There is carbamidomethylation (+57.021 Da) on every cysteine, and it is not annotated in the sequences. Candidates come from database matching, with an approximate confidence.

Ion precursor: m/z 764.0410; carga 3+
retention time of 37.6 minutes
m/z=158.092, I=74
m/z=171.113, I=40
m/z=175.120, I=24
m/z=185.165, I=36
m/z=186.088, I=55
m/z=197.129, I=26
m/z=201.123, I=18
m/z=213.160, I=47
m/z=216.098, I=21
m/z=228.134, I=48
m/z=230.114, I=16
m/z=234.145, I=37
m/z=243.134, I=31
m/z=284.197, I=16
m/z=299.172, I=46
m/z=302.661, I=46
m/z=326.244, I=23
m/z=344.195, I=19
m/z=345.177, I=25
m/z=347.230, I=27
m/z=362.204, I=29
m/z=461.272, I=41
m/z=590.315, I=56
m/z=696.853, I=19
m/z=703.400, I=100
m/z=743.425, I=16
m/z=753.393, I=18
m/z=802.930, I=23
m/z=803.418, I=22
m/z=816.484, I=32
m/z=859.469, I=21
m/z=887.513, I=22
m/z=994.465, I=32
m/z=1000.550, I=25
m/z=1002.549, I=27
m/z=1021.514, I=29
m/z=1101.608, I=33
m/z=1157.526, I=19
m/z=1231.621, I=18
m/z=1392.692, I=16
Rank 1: NATQVVHEDYMDAILEVQSK
Reliability: almost certain
Other contenders: none in contention
Modifications: none
Molecular formula: C98H156N26O35S
Calculated monoisotopic mass: 2289.0947 Da
From protein: 26s protease regulatory subunit 6a (EmuJ_001190500, A0A068XYP6)
Position in protein: 398-417
Precursor neutral mass: 2289.101 Da
Order not fixed by the main ion series: N1-A2, T3-D9, S19-K20
Peaks accounted for:
234.145 y2+
362.204 y3+
461.272 y4+
590.315 y5+
703.400 y6+
816.484 y7+
887.513 y8+
1002.549 y9+
186.088 b2+
994.465 b9+
1157.526 b10+
344.195 y3-H2O+
345.177 y3-NH3+
158.092 a2+
216.098 int QS
228.134 int QV
230.114 int TQ
243.134 int LE

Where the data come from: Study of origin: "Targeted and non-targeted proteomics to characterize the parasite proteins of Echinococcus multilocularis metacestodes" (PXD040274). Species of origin: Echinococcus multilocularis. Digestion was done with trypsin. Fragment ions were generated by HCD.